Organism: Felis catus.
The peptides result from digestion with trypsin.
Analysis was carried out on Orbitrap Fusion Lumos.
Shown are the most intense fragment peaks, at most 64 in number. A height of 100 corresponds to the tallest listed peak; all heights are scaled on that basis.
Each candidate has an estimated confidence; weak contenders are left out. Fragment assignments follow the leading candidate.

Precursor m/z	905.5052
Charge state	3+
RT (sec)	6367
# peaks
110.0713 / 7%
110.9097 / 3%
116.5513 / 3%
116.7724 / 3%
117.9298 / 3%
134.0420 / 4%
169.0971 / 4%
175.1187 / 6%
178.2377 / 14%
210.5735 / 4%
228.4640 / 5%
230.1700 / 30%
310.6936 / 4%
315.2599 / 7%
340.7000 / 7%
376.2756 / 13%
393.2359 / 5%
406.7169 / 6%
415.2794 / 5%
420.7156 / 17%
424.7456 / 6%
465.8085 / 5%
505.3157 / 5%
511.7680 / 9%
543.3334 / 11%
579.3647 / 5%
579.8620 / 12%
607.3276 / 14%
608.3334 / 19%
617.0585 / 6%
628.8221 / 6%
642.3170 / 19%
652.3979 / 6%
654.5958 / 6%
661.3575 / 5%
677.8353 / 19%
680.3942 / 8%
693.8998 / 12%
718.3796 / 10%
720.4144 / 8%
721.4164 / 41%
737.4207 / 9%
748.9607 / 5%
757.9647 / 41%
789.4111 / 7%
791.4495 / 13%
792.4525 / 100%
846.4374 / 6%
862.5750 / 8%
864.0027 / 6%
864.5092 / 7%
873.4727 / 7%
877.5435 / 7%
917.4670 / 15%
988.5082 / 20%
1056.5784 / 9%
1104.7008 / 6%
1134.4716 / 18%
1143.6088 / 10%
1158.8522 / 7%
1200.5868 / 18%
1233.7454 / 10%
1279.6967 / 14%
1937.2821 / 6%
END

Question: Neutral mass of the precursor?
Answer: That works out to 2713.494 Da: (m/z − 1.00728) × 3.

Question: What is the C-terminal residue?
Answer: Lysine [K].

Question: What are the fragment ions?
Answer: y9 2+ at 757.96; tag ion at 230.17; b9 at 988.51; b11 at 1200.59; b8 at 917.47; y1 at 376.28; y6 at 1233.75; b5 at 718.38; y3 at 862.58; a1 at 315.26; y11 2+ M+1 at 864.51; b6 at 789.41; y5 at 1104.70; y11 2+ at 864.00; b7 at 846.44; y9-H2O 2+ at 748.96; b4 at 661.36; y2 at 505.32

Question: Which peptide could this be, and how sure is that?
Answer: (+229.16)-LC(+57.02)ASGAGAAPDPAIEEIK(+229.16)EK(+229.16) - 99%

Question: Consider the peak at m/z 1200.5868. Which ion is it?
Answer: Assignment for m/z 1200.5868: b11, i.e. the first 11 residues (LCASGAGAAPD), charge 1+.

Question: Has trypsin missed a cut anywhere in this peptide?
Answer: Missed sites: 1, after K18.

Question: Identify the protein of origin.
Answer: Cytosolic Fe-S cluster assembly factor NUBP1 (NUBP1, A0ABI7WPH0), residues 30 to 49.

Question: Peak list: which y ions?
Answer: y1, y2, y3, y5, y6, y9 and y11.